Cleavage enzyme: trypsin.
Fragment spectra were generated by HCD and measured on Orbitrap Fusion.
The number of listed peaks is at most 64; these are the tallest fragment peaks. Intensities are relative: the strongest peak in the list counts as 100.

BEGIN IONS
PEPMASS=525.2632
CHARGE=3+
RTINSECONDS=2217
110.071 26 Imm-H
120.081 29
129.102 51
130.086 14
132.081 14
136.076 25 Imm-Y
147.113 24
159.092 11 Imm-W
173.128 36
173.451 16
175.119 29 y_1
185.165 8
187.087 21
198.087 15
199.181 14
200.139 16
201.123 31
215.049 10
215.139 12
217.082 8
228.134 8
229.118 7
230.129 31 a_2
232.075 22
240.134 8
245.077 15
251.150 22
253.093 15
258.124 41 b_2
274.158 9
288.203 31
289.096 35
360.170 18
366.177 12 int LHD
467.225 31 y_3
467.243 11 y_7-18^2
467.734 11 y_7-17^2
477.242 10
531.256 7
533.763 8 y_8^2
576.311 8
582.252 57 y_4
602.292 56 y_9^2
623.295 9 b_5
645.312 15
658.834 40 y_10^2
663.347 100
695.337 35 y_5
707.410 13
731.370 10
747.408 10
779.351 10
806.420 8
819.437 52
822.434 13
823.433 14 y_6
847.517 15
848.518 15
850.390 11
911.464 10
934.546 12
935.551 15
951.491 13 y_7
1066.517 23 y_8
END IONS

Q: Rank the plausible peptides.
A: {"AWLHDQKIDYER": "99%"}

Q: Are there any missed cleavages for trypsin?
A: Total missed: 1 (after K7).

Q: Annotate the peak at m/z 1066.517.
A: At m/z 1066.517: y_8, corresponding to the last 8 residues (DQKIDYER), charge 1+.